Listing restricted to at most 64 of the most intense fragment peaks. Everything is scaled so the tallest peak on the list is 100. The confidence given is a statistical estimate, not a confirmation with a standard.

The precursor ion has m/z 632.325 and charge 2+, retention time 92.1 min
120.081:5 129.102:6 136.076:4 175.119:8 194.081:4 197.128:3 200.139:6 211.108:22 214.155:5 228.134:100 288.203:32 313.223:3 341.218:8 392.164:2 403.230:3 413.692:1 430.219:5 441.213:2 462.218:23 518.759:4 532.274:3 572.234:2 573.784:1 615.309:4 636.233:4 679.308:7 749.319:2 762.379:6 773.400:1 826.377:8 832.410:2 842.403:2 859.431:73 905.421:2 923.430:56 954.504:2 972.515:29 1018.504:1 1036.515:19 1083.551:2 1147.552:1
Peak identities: {"y1 +R": 175.119, "y2 +L": 288.203, "y3 +D": 403.230, "y4 +E": 532.274, "y5 +M[+15.9949]": 679.308, "y6 +F": 826.377, "y6 2+": 413.692, "y7 +P": 923.430, "y7 2+": 462.218, "y8 +L": 1036.515, "y8 2+": 518.759, "b2 +VQ": 228.134, "b3 +L": 341.218, "y5-CH4SO": 615.309, "y6-CH4SO": 762.379, "y7-CH4SO": 859.431, "y7-H2O": 905.421, "y7-CH4SO 2+": 430.219, "y8-CH4SO": 972.515, "y8-H2O": 1018.504, "y9-NH3": 1147.552, "y9-H2O 2+": 573.784, "b2-NH3": 211.108, "a2": 200.139, "a3": 313.223, "int PFM[+15.9949]": 392.164, "int PFM[+15.9949]ED": 636.233, "int PFM[+15.9949]EDL": 749.319, "F immonium": 120.081}
Call: VQLPFM[+15.9949]EDLR (0.99)
Mods: oxidation on M6 | Calculated mass: 1262.6329 Da | Matched intensity: 93% | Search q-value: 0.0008 | Protein: X-ray repair cross-complementing protein 5 (XRCC5, P13010) | Location: 422-431 | Taxon: Homo sapiens | Cleavage: one end was not made by the enzyme | Residues the ladder does not order: V1-Q2

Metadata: The sample analysed here came from Homo sapiens. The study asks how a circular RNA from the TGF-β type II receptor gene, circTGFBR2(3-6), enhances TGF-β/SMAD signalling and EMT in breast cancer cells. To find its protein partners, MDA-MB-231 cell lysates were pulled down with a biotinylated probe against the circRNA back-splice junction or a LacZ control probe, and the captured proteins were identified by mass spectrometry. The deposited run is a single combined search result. The sample: strain: MDA-MB-231; material: cell lysate; extract: RNA pull-down with biotinylated antisense probe, on-bead tryptic digest. Digestion of the proteins employed trypsin. Fragmentation by HCD; spectra measured on Orbitrap Exploris 480.